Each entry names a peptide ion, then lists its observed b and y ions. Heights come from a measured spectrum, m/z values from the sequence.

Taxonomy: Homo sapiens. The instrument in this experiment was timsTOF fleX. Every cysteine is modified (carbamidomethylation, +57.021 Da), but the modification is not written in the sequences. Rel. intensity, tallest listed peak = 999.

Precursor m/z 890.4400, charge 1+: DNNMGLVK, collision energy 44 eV
230.08|478 [b2]  359.27|675 [y3]  416.29|999 [y4]  475.16|495 [b4]  532.18|675 [b5]  547.33|675 [y5]
645.27|658 [b6]  744.33|999 [b7]  775.41|734 [y7]

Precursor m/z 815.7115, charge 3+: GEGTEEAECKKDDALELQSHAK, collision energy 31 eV
442.24|460 [y4]  603.23|864 [b6]  667.78|449 [b12^2]  683.38|359 [y6]  741.90|707 [y13^2]  812.43|719 [y7]
817.35|999 [b15^2]  921.95|640 [y16^2]  925.51|247 [y8]  986.48|898 [y17^2]  1051.00|932 [y18^2]  1101.52|494 [y19^2]
1114.49|651 [b20^2]  1130.03|719 [y20^2]  1334.55|303 [b12]  1449.58|876 [b13]

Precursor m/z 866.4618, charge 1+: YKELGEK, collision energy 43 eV
292.17|503 [b2]  333.18|669 [y3]  421.21|719 [b3]  446.26|999 [y4]  534.29|611 [b4]  575.30|768 [y5]
591.31|305 [b5]  703.40|413 [y6]  720.36|512 [b6]

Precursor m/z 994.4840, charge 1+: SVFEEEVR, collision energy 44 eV
463.22|571 [b4]  532.27|752 [y4]  661.32|999 [y5]  808.38|542 [y6]  820.37|657 [b7]  907.45|390 [y7]

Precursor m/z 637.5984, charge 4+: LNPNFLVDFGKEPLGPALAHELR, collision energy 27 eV
417.25|683 [y3]  453.76|432 [y8^2]  554.30|397 [y4]  586.30|298 [b5]  587.34|53 [y11^2]  623.33|53 [b11^2]
625.34|310 [y5]  738.43|152 [y6]  744.42|999 [y14^2]  809.46|158 [y7]  817.95|350 [y15^2]  821.44|450 [b15^2]
875.47|608 [y16^2]  906.52|175 [y8]  925.00|397 [y17^2]  963.54|245 [y9]  1055.08|321 [y19^2]  1076.62|409 [y10]

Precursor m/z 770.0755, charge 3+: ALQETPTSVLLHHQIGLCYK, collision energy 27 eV
313.19|999 [b3]  442.23|874 [b4]  543.28|613 [b5]  740.91|738 [y12^2]  883.47|636 [y15^2]  934.00|693 [y16^2]
998.52|818 [y17^2]  1000.03|250 [b18^2]  1062.55|897 [y18^2]

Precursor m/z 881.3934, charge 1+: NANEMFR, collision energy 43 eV
300.13|999 [b3]  429.17|480 [b4]  453.23|460 [y3]  560.21|480 [b5]  767.35|313 [y6]